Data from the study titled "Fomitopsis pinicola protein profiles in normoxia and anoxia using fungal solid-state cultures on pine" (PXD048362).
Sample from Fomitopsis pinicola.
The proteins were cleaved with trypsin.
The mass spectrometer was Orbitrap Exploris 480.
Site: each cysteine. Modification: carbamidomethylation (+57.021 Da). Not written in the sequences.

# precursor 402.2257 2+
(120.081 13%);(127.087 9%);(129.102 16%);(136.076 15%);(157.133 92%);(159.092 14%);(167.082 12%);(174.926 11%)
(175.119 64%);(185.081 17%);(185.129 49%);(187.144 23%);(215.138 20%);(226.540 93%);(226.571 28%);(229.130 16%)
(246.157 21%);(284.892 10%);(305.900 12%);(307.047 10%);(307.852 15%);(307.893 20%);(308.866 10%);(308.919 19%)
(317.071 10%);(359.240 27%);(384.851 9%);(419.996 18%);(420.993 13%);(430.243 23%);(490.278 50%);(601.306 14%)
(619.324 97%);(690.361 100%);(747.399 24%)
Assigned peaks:
175.119  y1
246.157  y2
359.240  y3
490.278  y4
619.324  y5
690.361  y6
185.129  b2
229.130  y2-NH3
601.306  y5-H2O
157.133  a2
Interpretation: LAEMIAR
Conf.: high, 98%
Close rivals: nothing close
Molecular formula: C34H62N10O10S | Intensity explained: 53% | Measured neutral mass: 802.437 Da